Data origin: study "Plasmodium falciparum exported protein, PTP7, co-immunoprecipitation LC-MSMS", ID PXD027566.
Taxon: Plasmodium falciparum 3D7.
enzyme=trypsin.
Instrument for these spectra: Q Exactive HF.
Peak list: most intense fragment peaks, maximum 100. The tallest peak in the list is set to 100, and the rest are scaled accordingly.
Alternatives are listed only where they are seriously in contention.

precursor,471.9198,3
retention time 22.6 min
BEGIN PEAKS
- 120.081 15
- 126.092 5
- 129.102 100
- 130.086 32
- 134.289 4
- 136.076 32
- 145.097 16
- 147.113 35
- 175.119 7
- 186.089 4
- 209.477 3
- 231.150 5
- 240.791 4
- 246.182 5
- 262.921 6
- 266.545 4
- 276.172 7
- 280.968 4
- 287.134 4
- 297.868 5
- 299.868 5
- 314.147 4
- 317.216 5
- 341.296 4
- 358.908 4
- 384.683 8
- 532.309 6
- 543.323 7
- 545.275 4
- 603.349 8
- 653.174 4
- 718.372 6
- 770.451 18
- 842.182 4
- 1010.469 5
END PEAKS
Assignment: KFKYEDATNAVK 90%
Mods: none | Chemical formula: C64H100N16O20 | Error: +5.4 ppm | Share of listed intensity explained: 68% | Protein: 60 kDa chaperonin (PF3D7_1232100, Q8I0V3) | Residues: 469-480 | Protein's organism: Plasmodium falciparum | Observed mass: 1412.738 Da | Order not fixed by the main ion series: K1-F2, Y4-E5, T8-N9
Annotated peaks: {"y1": 147.113, "y2": 246.182, "y3": 317.216, "y5": 532.309, "y6": 603.349, "y7": 718.372, "y9": 1010.469, "b2": 276.172, "y1-H2O": 129.102, "y1-NH3": 130.086, "int NA": 186.089, "int ATN": 287.134, "imm F": 120.081, "imm Y": 136.076}